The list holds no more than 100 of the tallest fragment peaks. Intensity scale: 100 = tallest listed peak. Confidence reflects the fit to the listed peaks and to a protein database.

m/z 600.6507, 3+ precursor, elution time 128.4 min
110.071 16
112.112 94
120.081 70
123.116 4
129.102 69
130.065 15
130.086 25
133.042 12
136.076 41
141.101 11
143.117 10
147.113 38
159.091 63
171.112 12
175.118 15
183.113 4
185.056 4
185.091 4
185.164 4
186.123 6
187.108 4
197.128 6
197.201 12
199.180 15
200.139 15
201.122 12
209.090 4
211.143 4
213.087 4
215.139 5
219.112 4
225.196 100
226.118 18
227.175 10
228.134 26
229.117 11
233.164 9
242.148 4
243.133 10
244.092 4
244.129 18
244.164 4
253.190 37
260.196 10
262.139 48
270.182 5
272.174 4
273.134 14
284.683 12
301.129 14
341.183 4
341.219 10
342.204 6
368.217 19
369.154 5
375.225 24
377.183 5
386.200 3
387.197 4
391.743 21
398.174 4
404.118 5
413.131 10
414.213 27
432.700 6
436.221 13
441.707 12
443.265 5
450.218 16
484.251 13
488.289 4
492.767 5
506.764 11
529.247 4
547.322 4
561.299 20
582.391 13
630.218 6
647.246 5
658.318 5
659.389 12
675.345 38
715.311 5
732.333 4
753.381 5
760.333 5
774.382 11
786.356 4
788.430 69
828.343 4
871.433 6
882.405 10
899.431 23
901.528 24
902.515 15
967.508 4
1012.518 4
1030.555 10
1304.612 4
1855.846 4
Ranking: {"(+26)-ILDKC(cam)NEIINWLDK": 0.85}
Modified residues: an acetaldehyde adduct on the N-terminus and carbamidomethylation on C5 | Protein's organism: Homo sapiens | Observed mass: 1798.930 Da | Order taken from the database: I1-L2, C5-N6
What each peak is:
m/z 112.112: a1
m/z 129.102: y1-18
m/z 130.086: y1-17
m/z 133.042: imm(C(cam))
m/z 147.113: y1
m/z 159.091: imm(W)
m/z 199.180: internal II-28
m/z 200.139: internal IN-28
m/z 201.122: internal LD-28
m/z 215.139: internal EI-28
m/z 225.196: a2
m/z 227.175: internal II
m/z 228.134: internal IN
m/z 229.117: internal LD
m/z 243.133: internal EI
m/z 244.092: internal NE
m/z 244.129: y2-18
m/z 253.190: b2
m/z 262.139: y2
m/z 273.134: internal NW-28
m/z 301.129: internal NW
m/z 341.219: internal IIN
m/z 368.217: b3
m/z 375.225: y3
m/z 377.183: b6-17^2
m/z 386.200: y6-17^2
m/z 414.213: internal INW
m/z 441.707: b7-17^2
m/z 450.218: b7^2
m/z 506.764: b8^2
m/z 561.299: y4
m/z 658.318: y5-17
m/z 675.345: y5
m/z 774.382: y12^2
m/z 788.430: y6
m/z 871.433: a7
m/z 882.405: b7-17
m/z 899.431: b7
m/z 901.528: y7
m/z 1012.518: b8
m/z 1030.555: y8
m/z 1304.612: y10

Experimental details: The sample derives from Homo sapiens. Sample details: strain: LN308 glioblastoma cell line; material: conditioned medium (secretome); medium: serum-free DMEM; extract: ethanol-precipitated proteins, tryptic digest. Cleaved with trypsin. Instrument used: Q Exactive. Fragmentation used: HCD.